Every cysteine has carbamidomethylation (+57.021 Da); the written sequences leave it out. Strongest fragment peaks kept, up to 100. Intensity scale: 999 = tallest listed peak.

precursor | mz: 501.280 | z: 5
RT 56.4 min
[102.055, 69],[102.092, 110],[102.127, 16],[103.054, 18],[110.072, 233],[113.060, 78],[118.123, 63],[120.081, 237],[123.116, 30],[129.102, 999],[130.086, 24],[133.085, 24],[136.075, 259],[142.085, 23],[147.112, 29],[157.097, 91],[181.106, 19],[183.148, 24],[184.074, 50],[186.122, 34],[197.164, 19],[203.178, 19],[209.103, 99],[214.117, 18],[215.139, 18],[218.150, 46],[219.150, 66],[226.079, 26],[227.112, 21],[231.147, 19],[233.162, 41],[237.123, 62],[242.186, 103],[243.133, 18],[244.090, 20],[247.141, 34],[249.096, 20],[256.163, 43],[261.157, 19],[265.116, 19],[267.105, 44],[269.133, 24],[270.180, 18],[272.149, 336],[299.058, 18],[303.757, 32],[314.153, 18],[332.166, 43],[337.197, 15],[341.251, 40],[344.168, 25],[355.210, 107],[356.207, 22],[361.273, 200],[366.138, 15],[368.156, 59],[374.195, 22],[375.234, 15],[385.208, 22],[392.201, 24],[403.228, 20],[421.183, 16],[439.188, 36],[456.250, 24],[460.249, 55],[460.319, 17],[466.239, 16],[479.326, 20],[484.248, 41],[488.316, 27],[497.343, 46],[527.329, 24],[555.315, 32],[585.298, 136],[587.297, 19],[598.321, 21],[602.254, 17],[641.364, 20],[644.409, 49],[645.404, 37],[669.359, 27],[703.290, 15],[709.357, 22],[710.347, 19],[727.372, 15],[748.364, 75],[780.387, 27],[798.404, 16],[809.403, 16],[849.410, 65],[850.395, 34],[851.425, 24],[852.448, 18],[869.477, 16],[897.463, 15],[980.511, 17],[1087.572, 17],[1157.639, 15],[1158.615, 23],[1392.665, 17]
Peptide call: GVLKVFLENVIRDAVTYTEHAK
How sure: confident
Next best: none
Chemical formula: C114H184N30O33
Backbone bonds with an ion: 11 of 21
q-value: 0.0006
Species: Drosophila melanogaster
Measured neutral mass: 2501.364 Da
Annotation: 129.102 -> a2, 136.075 -> immonium Y, 120.081 -> immonium F, 110.072 -> immonium H, 585.298 -> y5, 355.210 -> y3, 242.186 -> a3, 209.103 -> internal HA, 157.097 -> b2, 748.364 -> y6, 102.055 -> immonium E, 849.410 -> y7, 237.123 -> internal TY-CO, 368.156 -> internal TEH, 644.409 -> b6, 497.343 -> b5, 218.150 -> y2, 484.248 -> y4, 233.162 -> internal FL-CO, 186.122 -> internal NV-CO, 147.112 -> y1, 669.359 -> y17^3, 130.086 -> y1-NH3, 479.326 -> b5-H2O, 261.157 -> internal FL, 265.116 -> internal TY, 181.106 -> internal HA-CO, 270.180 -> b3, 214.117 -> internal NV, 243.133 -> internal LE, 215.139 -> internal LE-CO, 466.239 -> y4-H2O, 337.197 -> y3-H2O

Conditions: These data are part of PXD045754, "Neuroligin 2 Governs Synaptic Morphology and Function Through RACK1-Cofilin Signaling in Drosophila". The sample was taken from Drosophila melanogaster. The sample: extract: affinity pull-down. The protein sample was treated with trypsin for digestion. The instrument was Q Exactive, and the fragmentation method was HCD.